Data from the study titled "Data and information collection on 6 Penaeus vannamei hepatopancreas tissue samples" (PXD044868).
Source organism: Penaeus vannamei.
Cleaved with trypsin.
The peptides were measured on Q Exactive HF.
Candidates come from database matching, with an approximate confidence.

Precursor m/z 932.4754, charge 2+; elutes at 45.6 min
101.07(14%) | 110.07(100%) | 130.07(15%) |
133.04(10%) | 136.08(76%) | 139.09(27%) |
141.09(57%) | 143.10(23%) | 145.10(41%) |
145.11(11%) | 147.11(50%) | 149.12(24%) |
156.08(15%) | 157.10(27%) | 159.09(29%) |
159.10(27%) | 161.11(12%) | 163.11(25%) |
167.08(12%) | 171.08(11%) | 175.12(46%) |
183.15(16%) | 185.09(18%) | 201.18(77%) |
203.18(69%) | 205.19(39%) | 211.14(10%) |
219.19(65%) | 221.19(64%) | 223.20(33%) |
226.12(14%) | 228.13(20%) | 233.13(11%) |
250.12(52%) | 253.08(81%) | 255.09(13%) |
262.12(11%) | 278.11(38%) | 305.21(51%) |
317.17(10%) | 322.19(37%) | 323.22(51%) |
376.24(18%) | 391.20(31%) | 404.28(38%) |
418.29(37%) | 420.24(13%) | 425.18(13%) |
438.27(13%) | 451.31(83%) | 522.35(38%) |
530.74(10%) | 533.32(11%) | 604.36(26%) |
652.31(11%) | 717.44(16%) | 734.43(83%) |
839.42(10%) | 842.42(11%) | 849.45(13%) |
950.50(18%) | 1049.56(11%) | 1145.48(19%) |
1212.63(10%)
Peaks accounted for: y(1) 451.31; y(2) 522.35; y(4) 734.43; y(5) 849.45; y(6) 950.50; y(7) 1049.56; y(8) 1212.63; b(2) 278.11; b(3) 391.20; b(5) 652.31; a(2) 250.12; internal NFY 425.18; imm Y 136.08
Top hit: NYLNFYVTDPDAK(+304.21), very high
Formula: C79[13C]7H126N19[15N]O26 | Mass error: +0.3 ppm | Intensity explained: 24% | Species: Penaeus vannamei | Precursor neutral mass: 1862.936 Da | Order not shown by the fragments: N1-Y2, N4-F5, P10-D11